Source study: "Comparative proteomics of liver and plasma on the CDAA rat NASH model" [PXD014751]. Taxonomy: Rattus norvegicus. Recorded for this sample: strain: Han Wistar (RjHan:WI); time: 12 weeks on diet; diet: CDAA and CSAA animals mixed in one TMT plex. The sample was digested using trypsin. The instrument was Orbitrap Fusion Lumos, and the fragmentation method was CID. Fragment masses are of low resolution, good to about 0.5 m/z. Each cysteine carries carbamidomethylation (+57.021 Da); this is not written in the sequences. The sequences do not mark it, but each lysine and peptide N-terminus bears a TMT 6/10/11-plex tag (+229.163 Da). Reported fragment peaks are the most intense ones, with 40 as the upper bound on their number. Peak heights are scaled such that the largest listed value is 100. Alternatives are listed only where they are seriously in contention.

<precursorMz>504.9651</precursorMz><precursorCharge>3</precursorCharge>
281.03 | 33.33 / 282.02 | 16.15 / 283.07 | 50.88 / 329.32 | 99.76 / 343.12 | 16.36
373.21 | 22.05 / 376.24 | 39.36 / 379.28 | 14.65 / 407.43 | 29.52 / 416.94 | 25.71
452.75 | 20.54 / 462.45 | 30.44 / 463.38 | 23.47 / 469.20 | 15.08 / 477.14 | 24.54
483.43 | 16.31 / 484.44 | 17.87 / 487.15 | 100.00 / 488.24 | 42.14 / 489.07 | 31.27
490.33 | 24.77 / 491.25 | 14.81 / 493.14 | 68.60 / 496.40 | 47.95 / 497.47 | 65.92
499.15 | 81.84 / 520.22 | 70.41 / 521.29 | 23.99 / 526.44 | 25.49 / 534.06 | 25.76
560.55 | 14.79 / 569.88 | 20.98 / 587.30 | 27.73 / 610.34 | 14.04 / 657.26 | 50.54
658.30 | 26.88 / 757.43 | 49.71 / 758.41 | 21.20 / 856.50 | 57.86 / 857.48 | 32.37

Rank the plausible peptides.
LPFLGVHFTPR, confident, 99%

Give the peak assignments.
[(329.32, "y(5)^2"), (343.12, "b(1)"), (373.21, "y(3)"), (407.43, "y(7)^2"), (497.47, "b(7)^2"), (499.15, "prec-18^3"), (520.22, "y(4)"), (521.29, "y(4)+i"), (587.30, "b(3)"), (657.26, "y(5)"), (658.30, "y(5)+i"), (757.43, "b(5)"), (758.41, "b(5)+i"), (856.50, "b(6)"), (857.48, "b(6)+i")]

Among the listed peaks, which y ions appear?
y3, y4, y5 and y7.

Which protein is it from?
L-2-hydroxyglutarate dehydrogenase, mitochondrial (L2hgdh, D3ZVS2), residues 308 to 318.

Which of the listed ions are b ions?
b1, b3, b5, b6 and b7.

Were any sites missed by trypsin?
None were missed.